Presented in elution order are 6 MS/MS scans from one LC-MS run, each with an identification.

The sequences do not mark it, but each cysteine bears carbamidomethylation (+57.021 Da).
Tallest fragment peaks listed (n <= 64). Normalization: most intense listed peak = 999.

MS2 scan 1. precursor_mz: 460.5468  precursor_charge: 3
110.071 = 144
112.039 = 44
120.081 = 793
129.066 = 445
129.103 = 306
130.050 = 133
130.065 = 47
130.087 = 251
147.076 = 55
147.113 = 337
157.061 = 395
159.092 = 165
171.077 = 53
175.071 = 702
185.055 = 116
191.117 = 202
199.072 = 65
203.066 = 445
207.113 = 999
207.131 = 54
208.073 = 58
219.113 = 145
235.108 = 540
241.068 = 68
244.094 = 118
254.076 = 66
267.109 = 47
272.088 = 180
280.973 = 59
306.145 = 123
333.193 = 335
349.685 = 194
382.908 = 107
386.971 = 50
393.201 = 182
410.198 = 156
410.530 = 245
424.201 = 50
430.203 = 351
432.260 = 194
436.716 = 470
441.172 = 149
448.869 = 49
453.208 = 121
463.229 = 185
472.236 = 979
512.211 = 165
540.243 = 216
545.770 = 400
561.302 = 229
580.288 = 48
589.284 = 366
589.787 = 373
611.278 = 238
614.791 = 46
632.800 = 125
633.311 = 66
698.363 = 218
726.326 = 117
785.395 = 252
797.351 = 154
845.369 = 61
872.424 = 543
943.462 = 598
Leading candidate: N[+0.9840]SSFASSHEVWK (confidence 99%)
Assigned peaks:
110.07	imm(H)
120.08	imm(F)
129.10	y1-18
130.09	y1-17
147.11	y1
159.09	imm(W)
175.07	a2
185.06	b2-18
191.12	FA-28 internal
203.07	b2
207.11	SF-28 internal
219.11	FA internal
235.11	SF internal
267.11	HE internal
272.09	b3-18
306.15	SFA internal
333.19	y2
349.69	y5^2
393.20	y6^2
432.26	y3
436.72	y7^2
441.17	SSHE internal
453.21	SHEV internal
463.23	y8-18^2
472.24	y8^2
545.77	y9^2
561.30	y4
589.28	y10^2
589.79	y10^2 13C
632.80	y11^2
698.36	y5
785.40	y6
872.42	y7
943.46	y8

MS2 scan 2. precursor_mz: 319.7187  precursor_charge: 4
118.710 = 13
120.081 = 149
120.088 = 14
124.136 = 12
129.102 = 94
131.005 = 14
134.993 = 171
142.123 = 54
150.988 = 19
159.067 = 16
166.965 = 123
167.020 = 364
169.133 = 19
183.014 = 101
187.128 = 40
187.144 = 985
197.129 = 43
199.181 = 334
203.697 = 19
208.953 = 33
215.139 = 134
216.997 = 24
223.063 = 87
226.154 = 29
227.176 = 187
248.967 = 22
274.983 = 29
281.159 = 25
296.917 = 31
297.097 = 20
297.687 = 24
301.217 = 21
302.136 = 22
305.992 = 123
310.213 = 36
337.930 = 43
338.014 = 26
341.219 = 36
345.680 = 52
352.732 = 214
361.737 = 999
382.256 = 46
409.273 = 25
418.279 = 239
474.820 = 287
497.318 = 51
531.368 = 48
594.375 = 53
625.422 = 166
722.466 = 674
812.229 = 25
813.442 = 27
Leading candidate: ITILLPKRPPK (confidence 99%)
Assigned peaks:
129.10	y1-18
187.14	a2
197.13	b2-18
199.18	IL-28 internal
215.14	b2
226.15	y2-18
227.18	IL internal
310.21	b3-18
341.22	y3
361.74	y6^2
382.26	PKR internal
418.28	y7^2
474.82	y8^2
497.32	y4
531.37	y9^2
722.47	y6

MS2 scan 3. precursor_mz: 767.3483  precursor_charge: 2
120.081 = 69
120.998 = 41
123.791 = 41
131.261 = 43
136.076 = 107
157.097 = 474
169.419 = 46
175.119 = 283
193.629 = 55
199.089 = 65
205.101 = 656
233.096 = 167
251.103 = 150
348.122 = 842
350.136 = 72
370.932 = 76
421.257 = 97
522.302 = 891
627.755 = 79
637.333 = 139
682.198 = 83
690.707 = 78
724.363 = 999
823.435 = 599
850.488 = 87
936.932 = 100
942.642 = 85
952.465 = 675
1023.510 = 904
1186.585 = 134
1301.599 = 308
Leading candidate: TMDYAEVSN[+0.9840]TFVR (confidence 99%)
Assigned peaks:
120.08	imm(F)
136.08	imm(Y)
175.12	y1
205.10	a2
233.10	b2
348.12	b3
350.14	DYA internal
421.26	y3
522.30	y4
637.33	y5
724.36	y6
823.44	y7
952.47	y8
1023.51	y9
1186.59	y10
1301.60	y11

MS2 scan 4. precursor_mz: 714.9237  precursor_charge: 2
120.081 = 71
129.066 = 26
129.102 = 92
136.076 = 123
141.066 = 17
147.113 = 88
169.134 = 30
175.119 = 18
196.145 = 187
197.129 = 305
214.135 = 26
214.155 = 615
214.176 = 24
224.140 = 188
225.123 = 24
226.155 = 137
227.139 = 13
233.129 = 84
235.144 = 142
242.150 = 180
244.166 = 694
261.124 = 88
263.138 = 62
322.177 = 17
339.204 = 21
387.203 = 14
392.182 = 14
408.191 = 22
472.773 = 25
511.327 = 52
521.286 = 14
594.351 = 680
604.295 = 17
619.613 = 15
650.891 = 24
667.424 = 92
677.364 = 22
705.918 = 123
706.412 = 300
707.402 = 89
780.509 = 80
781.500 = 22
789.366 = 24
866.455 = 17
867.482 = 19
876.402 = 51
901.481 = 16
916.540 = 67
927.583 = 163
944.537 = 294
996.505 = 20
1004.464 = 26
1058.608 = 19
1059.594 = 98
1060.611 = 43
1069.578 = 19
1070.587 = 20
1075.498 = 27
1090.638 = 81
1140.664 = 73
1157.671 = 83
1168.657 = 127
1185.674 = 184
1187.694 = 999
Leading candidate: QLPYFIRPAVPK (confidence 99%)
Assigned peaks:
120.08	imm(F)
129.10	y1-18
136.08	imm(Y)
147.11	y1
169.13	VP-28 internal
197.13	VP internal
214.16	a2
224.14	b2-18
225.12	b2-17
226.16	y2-18
227.14	y2-17
233.13	PY-28 internal
242.15	b2
244.17	y2
261.12	PY internal
322.18	b3-17
339.20	b3
408.19	PYF internal
511.33	y5
594.35	y10^2
650.89	y11^2
667.42	y6
705.92	precursor-18^2
706.41	precursor-17^2
780.51	y7
901.48	b7-17
927.58	y8
1069.58	b9-17
1070.59	b9-17 13C
1090.64	y9
1168.66	b10-17
1185.67	b10
1187.69	y10

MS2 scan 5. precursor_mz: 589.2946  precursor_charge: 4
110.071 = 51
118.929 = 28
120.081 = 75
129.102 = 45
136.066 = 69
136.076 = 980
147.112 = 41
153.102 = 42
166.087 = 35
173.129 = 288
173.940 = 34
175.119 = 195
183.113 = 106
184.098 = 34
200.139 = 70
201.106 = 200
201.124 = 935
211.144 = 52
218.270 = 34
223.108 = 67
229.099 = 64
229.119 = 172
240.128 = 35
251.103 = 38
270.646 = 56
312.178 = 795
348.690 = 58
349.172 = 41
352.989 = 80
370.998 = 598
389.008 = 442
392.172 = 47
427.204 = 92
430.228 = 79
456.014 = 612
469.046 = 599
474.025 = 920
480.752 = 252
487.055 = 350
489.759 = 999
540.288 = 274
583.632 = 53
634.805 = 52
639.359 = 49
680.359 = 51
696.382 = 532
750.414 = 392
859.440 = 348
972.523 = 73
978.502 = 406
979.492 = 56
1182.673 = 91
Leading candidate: N[+0.9840]LYSQDNQHAPLLYGVLDHR (confidence 95%)
Assigned peaks:
110.07	imm(H)
136.08	imm(Y)
175.12	y1
201.12	a2
229.12	b2
270.65	y4^2
312.18	y2
348.69	y6^2
427.20	y3
430.23	y7^2
540.29	y4
639.36	y5
696.38	y6
859.44	y7
972.52	y8
1182.67	y10

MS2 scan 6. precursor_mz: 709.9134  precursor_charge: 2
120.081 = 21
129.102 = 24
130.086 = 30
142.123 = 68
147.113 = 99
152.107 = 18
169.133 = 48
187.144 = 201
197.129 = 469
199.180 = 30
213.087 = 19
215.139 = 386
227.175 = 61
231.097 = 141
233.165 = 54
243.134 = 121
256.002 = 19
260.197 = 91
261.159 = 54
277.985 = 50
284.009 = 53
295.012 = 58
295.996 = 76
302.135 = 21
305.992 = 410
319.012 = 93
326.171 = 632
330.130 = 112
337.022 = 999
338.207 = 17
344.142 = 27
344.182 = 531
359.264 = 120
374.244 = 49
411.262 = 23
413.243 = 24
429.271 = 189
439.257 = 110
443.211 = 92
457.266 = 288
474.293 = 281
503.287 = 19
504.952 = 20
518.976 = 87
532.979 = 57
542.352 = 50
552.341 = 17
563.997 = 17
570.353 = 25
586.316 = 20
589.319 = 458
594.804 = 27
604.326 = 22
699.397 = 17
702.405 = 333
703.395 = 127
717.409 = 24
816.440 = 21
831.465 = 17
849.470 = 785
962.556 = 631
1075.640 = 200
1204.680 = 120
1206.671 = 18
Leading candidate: LTEIIFLN[+0.9840]DVIK (confidence 99%)
Assigned peaks:
120.08	imm(F)
129.10	y1-18
130.09	y1-17
147.11	y1
187.14	a2
197.13	b2-18
199.18	II-28 internal
213.09	TE-18 internal
215.14	b2
227.18	II internal
231.10	TE internal
233.17	IF-28 internal
243.13	EI internal
260.20	y2
261.16	IF internal
326.17	b3-18
330.13	N[+0.9840]DV internal
344.18	b3
359.26	y3
374.24	IIF internal
429.27	a4
439.26	b4-18
443.21	LN[+0.9840]DV internal
457.27	b4
474.29	y4
503.29	EIIF internal
542.35	a5
552.34	b5-18
570.35	b5
589.32	y5
702.41	y6
831.47	y7-18
849.47	y7
962.56	y8
1075.64	y9
1204.68	y10

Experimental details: The sample is from Homo sapiens. Digested with trypsin. Fragmentation method: HCD.